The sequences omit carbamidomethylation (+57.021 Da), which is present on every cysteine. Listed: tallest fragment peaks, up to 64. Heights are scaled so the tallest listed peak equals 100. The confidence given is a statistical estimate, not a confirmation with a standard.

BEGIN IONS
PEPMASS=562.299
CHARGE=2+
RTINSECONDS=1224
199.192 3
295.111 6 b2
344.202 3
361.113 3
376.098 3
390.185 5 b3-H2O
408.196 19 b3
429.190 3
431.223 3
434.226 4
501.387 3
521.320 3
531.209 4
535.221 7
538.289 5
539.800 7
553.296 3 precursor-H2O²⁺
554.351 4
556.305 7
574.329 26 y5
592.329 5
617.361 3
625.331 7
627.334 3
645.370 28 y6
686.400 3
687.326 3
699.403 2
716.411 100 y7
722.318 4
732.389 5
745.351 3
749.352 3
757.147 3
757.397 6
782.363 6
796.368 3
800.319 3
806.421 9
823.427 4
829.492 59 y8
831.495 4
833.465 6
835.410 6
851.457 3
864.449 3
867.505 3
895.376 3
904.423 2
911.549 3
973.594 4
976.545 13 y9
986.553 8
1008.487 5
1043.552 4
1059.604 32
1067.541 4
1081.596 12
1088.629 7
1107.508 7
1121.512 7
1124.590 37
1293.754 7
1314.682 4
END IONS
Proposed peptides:
1) M[Oxidation]FLAASQAIR: high
PTMs: oxidation on M1
Molecular formula: C49H82N14O14S
Share of listed intensity explained: 46%
Neutral mass: 1122.583 Da

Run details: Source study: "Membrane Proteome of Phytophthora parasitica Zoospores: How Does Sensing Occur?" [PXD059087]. Organism(s): Phytophthora nicotianae. Sample conditions: material: zoospore flagella membrane fraction; time: zoospore stage; medium: V8 liquid medium, then 2% water agar for 7 days, zoospores released in water; extract: membrane-enriched (Mem-PER), SDS-PAGE gel band in-gel tryptic digest. Proteins were subjected to digestion with trypsin. Spectra from timsTOF Pro.